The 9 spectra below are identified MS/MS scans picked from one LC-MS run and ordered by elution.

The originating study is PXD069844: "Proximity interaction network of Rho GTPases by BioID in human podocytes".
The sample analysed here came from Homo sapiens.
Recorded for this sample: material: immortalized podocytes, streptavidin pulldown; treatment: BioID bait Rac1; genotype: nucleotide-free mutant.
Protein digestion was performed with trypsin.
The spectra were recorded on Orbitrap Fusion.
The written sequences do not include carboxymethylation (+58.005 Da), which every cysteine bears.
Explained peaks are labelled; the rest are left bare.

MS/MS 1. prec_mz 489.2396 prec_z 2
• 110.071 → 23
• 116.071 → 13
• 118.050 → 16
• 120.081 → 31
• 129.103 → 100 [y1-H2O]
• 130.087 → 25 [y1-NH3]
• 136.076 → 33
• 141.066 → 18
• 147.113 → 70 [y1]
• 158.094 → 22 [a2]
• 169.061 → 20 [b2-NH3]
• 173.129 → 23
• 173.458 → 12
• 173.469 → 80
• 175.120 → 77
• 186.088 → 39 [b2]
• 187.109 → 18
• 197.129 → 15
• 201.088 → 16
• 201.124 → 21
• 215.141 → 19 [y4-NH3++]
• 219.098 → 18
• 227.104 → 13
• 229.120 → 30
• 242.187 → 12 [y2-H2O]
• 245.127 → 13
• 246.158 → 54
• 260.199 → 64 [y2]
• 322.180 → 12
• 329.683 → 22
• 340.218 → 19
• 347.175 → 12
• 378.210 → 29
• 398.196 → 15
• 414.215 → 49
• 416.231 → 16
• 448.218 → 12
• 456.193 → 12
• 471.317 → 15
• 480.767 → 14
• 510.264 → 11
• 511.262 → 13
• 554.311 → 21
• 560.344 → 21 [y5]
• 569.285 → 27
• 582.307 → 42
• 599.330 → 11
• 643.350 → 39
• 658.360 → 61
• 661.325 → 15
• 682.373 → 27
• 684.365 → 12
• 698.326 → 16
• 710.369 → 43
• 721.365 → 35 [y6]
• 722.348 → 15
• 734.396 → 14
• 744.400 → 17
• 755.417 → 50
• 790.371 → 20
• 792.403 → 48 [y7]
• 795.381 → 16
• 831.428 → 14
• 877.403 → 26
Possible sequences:
1. ANACNSVIK (confidence 0.99)
Formula: C39H68N12O15S
Cleavages seen: 5 of 8

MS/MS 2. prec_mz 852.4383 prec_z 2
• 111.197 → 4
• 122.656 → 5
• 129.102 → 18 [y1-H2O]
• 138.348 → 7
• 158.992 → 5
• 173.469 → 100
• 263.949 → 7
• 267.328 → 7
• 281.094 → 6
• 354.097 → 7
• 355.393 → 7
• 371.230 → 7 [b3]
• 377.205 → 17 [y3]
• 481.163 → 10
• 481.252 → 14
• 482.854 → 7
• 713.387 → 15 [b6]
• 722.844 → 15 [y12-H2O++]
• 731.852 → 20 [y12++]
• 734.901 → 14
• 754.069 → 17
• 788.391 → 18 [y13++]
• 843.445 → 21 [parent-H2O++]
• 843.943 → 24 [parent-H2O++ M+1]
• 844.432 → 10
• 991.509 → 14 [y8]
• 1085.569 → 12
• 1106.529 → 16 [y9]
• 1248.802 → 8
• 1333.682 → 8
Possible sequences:
1. KIEQVDKEDEITEK (confidence 0.90)
Formula: C72H122N18O29
Cleavages seen: 6 of 13

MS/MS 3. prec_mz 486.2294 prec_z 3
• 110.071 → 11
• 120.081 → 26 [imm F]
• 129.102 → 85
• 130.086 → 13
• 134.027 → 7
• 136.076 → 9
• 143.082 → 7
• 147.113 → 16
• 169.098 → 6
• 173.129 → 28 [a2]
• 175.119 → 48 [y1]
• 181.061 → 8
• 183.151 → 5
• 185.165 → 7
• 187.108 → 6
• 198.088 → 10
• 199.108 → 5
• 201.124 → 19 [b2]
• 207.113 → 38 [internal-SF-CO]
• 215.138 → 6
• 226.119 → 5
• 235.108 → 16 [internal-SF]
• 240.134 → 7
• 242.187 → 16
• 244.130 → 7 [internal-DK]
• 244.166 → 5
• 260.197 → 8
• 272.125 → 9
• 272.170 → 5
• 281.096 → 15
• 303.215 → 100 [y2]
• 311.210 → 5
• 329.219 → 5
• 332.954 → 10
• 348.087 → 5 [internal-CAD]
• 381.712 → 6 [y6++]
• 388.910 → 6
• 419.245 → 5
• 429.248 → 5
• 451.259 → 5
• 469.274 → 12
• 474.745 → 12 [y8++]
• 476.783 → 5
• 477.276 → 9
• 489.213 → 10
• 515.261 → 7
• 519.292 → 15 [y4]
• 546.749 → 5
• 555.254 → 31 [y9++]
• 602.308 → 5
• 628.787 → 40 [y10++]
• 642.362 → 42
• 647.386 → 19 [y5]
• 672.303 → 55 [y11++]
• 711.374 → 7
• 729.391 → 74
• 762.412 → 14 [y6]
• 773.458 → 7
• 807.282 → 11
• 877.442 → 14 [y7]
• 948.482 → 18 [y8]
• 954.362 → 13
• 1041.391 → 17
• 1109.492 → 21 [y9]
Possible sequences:
1. ISFCADDKTDKR (confidence 0.99)
Formula: C60H97N17O23S
Cleavages seen: 10 of 11

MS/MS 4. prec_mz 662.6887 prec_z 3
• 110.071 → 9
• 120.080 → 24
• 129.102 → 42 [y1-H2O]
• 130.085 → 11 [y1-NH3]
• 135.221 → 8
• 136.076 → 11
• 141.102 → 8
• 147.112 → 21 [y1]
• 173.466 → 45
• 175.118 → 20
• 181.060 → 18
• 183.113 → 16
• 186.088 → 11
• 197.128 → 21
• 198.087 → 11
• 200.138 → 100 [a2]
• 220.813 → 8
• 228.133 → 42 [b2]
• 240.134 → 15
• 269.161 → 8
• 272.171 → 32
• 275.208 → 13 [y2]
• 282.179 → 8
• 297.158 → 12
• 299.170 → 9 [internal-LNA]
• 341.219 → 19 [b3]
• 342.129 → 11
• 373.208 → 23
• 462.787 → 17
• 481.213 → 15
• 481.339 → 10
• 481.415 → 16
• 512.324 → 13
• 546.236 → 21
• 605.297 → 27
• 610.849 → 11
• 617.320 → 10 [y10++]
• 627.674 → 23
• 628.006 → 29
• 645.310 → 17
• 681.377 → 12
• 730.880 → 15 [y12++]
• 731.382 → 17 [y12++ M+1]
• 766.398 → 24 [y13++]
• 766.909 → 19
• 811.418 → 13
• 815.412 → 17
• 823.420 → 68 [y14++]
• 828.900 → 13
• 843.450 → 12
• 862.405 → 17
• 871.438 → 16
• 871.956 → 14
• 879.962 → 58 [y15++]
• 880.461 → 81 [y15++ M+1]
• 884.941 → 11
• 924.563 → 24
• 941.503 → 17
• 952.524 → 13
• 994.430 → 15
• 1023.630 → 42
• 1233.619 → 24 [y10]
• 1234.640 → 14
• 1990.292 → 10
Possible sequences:
1. NLLNANLSEDEKEQLKK (confidence 0.90)
Formula: C84H144N24O31
Cleavages seen: 7 of 16

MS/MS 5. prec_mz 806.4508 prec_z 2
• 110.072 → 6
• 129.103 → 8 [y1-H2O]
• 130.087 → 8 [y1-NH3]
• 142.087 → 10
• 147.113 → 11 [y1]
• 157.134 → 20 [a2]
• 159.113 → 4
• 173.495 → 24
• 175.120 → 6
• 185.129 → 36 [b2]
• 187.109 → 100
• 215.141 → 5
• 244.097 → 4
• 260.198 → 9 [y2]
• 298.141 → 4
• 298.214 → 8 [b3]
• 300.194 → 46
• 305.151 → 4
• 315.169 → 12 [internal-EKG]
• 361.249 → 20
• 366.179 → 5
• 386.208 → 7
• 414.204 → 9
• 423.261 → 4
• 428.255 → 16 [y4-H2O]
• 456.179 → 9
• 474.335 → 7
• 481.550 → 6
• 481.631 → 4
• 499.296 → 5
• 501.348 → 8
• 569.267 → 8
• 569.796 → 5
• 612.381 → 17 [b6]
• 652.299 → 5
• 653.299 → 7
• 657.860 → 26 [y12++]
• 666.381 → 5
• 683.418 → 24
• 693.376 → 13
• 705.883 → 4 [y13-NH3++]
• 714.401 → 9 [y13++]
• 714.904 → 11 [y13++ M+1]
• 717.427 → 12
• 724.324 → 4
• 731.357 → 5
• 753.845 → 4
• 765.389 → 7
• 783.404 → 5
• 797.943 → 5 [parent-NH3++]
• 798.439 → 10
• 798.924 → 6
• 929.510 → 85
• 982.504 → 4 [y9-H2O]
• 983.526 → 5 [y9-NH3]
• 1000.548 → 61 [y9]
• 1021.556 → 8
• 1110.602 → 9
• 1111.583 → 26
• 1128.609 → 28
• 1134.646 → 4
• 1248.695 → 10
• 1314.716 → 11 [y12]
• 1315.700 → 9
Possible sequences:
1. LAIEKGEQPISADLK (confidence 0.90)
Formula: C71H122N18O24
Cleavages seen: 5 of 14

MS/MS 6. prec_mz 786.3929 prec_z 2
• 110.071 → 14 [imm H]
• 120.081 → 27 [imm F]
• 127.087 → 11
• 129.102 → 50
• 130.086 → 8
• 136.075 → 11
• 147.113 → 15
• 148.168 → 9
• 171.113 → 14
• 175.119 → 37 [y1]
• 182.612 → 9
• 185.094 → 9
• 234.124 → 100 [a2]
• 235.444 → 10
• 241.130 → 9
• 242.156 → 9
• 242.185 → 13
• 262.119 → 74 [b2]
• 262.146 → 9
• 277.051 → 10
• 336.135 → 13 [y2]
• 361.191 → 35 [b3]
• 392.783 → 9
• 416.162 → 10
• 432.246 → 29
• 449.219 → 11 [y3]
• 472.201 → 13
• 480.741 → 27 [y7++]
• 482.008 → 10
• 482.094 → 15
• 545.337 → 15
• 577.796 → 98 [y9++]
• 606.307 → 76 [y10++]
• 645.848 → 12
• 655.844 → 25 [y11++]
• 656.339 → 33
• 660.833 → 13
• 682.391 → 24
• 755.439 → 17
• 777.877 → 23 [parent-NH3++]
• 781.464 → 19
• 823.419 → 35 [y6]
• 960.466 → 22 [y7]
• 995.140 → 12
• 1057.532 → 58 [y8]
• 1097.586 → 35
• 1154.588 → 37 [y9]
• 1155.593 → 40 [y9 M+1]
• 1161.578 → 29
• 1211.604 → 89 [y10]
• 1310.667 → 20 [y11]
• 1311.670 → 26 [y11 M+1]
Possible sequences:
1. NFVGPPHFQVICR (confidence 0.99)
Formula: C72H106N20O18S
Cleavages seen: 9 of 12

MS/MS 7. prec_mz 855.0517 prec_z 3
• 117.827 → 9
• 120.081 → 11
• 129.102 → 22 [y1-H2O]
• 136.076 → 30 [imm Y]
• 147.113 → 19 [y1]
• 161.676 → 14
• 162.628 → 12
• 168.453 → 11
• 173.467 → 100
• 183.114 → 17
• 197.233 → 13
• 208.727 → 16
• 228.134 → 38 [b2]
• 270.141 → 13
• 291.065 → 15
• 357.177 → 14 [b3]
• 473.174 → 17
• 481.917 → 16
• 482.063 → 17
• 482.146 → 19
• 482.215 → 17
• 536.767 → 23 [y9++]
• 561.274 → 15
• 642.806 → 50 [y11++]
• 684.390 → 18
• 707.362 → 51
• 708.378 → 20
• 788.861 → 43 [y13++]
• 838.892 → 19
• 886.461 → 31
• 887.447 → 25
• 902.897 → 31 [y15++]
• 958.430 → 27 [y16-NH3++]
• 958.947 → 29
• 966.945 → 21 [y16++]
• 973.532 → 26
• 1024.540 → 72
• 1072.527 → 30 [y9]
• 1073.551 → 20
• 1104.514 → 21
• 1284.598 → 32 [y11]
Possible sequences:
1. LNECLQEVYEPDWPGRDEANK (confidence 0.90)
Formula: C110H163N29O40S
Cleavages seen: 8 of 20

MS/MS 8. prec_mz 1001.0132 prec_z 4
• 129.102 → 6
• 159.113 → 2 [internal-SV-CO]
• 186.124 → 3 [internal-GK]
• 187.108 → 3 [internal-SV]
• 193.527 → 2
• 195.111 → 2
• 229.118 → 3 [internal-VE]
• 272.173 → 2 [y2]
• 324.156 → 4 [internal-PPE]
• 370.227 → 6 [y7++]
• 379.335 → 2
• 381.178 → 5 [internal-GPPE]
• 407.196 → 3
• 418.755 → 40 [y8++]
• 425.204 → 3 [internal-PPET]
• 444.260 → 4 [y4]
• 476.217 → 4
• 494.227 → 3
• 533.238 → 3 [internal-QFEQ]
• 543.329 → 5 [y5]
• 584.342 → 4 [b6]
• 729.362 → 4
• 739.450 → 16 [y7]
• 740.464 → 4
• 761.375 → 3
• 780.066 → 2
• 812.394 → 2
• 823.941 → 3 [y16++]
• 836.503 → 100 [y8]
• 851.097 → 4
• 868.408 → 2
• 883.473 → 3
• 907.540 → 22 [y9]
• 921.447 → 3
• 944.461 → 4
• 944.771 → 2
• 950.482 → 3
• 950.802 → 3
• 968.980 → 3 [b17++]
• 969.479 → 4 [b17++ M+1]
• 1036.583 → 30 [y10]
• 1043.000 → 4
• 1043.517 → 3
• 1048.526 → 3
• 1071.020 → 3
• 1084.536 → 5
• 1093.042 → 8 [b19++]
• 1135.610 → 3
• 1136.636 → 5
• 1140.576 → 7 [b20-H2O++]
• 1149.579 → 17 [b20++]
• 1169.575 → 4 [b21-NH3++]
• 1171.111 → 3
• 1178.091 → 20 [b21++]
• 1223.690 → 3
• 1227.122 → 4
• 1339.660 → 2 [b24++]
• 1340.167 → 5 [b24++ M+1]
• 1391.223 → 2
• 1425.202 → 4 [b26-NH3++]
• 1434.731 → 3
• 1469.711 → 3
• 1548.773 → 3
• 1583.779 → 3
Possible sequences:
1. TGKPLSPEEQFEQQTVHFTIGPPETSVEAPPVVTAPR (confidence 0.90)
Formula: C179H278N46O58
Cleavages seen: 13 of 36

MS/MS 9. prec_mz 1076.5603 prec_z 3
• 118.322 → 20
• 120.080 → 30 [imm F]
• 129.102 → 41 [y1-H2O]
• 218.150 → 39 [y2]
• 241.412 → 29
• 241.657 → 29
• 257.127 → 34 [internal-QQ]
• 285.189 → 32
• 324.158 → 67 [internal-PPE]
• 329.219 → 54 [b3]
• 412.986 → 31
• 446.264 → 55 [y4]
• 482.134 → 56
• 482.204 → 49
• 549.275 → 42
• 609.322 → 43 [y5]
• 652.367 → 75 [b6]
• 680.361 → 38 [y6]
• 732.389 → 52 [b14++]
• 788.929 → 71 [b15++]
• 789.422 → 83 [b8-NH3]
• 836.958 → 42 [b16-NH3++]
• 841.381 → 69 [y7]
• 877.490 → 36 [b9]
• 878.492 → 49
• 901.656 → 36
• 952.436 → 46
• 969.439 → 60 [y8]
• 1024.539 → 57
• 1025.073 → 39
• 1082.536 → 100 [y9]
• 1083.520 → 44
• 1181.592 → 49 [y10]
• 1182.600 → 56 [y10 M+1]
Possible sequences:
1. KTVPPEPGAPVDFQLLTQQVIQCAYDIAK (confidence 0.90)
Formula: C146H231N35O45S
Cleavages seen: 13 of 28